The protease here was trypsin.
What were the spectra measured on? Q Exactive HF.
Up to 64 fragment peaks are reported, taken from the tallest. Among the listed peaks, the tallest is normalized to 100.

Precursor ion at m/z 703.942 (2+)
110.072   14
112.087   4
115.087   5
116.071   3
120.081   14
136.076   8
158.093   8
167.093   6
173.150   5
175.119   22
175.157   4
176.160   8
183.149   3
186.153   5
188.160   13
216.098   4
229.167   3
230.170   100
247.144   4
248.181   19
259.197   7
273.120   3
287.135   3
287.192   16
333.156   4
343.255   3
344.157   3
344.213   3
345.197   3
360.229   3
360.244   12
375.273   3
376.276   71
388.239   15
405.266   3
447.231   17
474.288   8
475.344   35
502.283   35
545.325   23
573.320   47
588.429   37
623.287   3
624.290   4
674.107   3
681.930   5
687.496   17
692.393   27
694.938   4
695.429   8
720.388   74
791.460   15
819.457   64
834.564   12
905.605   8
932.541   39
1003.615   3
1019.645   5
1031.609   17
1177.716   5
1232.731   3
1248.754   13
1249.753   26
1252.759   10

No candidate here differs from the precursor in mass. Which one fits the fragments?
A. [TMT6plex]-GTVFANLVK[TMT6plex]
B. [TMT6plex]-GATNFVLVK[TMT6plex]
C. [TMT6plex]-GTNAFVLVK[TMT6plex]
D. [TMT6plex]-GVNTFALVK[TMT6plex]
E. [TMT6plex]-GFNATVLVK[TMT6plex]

Option C: [TMT6plex]-GTNAFVLVK[TMT6plex].

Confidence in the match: confident
Peak labels:
120.081,imm(F)
216.098,internal-TN
230.170,cleaved tag
247.144,internal-FV
259.197,a1
287.135,internal-TNA
287.192,b1
333.156,internal-NAF
360.229,internal-FVL
360.244,a2
376.276,y1
388.239,b2
474.288,a3
475.344,y2
502.283,b3
545.325,a4
573.320,b4
588.429,y3
687.496,y4
692.393,a5
694.938,precursor-18^2+
695.429,precursor-17^2+
720.388,b5
791.460,a6
819.457,b6
834.564,y5
905.605,y6
932.541,b7
1003.615,a8
1019.645,y7
1031.609,b8